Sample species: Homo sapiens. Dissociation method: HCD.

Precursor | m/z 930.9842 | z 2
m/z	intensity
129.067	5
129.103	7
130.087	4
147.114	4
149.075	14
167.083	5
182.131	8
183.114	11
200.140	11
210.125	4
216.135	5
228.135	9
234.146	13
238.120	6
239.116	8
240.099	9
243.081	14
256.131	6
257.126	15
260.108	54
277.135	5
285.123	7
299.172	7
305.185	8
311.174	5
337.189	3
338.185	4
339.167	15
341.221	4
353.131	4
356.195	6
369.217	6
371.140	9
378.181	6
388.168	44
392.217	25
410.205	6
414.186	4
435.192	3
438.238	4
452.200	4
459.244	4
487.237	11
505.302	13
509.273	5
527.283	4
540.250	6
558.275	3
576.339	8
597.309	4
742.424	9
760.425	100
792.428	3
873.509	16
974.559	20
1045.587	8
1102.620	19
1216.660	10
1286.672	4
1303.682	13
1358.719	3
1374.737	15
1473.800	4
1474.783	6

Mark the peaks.
y1 +K (147.114), y2 +S (234.146), y3 +A (305.185), y4 +S (392.217), y5 +L (505.302), y6 +A (576.339), y8 +PS (760.425), y9 +L (873.509), y10 +T (974.559), y11 +A (1045.587), y12 +G (1102.620), y13 +N (1216.660), y15 +AS (1374.737), y16 +V (1473.800), b2 +MQ (260.108), b3 +Q (388.168), b4 +V (487.237), b5 +A (558.275), y1-H2O (129.103), y1-NH3 (130.087), y2-H2O (216.135), y14-NH3 (1286.672), y17-H2O++ (792.428), b2-NH3 (243.081), b3-NH3 (371.140), a4 (459.244), int(GA) (129.067), int(QV-CO) (200.140), int(QV) (228.135), int(PSA-H2O) (238.120), int(PSA) (256.131), int(QQ) (257.126), int(QVA) (299.172), int(QQV) (356.195), int(LPSA) (369.217), int(PSALSA) (527.283)

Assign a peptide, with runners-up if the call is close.
MQQVASNGATLPSALSASK
ID confidence: 99%

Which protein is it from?
BAR/IMD domain-containing adapter protein 2 (BAIAP2, Q9UQB8), residues 244 to 262.

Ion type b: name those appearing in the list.
b2, b3, b4 and b5.

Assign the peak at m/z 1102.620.
The ion observed at m/z 1102.620 is y12. It represents the last 12 residues (GATLPSALSASK), charge 1+.

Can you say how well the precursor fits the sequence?
Taking 930.9778 as the calculated m/z, the error equals +6.8 ppm.